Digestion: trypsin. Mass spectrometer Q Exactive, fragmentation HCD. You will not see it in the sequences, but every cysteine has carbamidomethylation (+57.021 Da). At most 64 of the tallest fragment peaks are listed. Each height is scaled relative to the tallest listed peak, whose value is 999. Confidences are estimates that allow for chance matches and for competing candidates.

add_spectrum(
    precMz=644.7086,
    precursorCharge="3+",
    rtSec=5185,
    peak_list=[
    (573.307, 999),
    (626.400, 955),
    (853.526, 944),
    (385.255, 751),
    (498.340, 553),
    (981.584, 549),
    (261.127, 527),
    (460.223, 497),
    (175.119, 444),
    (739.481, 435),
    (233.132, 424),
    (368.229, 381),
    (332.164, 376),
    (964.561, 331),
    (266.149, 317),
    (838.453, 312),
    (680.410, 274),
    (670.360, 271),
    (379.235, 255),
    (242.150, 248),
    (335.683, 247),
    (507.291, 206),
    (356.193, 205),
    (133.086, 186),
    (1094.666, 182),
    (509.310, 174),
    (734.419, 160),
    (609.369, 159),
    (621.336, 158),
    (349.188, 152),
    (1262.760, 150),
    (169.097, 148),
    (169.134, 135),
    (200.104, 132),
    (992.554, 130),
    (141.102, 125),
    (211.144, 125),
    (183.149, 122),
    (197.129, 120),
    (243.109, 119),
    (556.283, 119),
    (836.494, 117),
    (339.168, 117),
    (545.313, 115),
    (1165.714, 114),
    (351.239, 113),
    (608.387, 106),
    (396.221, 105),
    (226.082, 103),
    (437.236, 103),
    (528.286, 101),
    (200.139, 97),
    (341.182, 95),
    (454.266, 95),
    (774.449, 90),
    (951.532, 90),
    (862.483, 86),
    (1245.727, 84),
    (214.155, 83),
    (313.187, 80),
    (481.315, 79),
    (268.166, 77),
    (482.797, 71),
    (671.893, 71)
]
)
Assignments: y1 175.119, y3 385.255, y4 498.340, y5 626.400, y6 739.481, y7 853.526, y8 981.584, y9 1094.666, y10 1165.714, y11 1262.760, y12^2 680.410, y15^2 836.494, b2 261.127, b3 332.164, b4 460.223, b5 573.307, b6 670.360, b8 838.453, b9 951.532, y3-NH3 368.229, y4-NH3 481.315, y5-NH3 609.369, y8-NH3 964.561, y11-NH3 1245.727, y12-NH3^2 671.893, b2-CH4SO 197.129, b3-CH4SO 268.166, b4-CH4SO 396.221, b5-CH4SO 509.310, b5-NH3 556.283, b8-CH4SO 774.449, a2 233.132, a5 545.313, int PA-CO 141.102, int PA 169.097, int LP-CO 183.149, int AQ 200.104, int LP 211.144, int QL-CO 214.155, int QL 242.150, int QN 243.109, int PPA 266.149, int LAQ 313.187, int LQN 356.193, int LPPA 379.235, int PPALQ 507.291, int PPALQN 621.336
Best hit: M[Oxidation]LAQLPPALQNLQLPLR (prob. 99%)
Elemental formula: C87H150N24O23S
Theoretical neutral mass: 1931.1026 Da
Explained intensity: 86%
Precursor neutral mass: 1931.104 Da